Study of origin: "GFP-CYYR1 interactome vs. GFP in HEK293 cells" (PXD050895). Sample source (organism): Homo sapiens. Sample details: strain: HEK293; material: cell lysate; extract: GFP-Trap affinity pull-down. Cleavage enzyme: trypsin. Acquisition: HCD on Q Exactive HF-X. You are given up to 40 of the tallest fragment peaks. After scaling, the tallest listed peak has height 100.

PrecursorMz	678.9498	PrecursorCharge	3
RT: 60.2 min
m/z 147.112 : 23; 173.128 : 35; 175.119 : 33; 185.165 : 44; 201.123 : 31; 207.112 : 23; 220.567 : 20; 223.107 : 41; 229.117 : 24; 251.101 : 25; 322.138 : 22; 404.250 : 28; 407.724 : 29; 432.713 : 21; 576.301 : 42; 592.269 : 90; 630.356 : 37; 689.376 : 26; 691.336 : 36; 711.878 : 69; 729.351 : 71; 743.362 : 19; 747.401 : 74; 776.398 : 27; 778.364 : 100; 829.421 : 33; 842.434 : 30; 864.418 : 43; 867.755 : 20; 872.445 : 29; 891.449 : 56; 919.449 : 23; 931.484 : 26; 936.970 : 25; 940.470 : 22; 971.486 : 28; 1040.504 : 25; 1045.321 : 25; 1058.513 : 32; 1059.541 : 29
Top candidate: DSSTC(cys)PGDYVLSVSENSR
Probability: 0.35
Neutral mass: 2033.828 Da
Annotation:
* 175.119 = y1
* 592.269 = y5
* 691.336 = y6
* 778.364 = y7
* 891.449 = y8
* 1045.321 = b9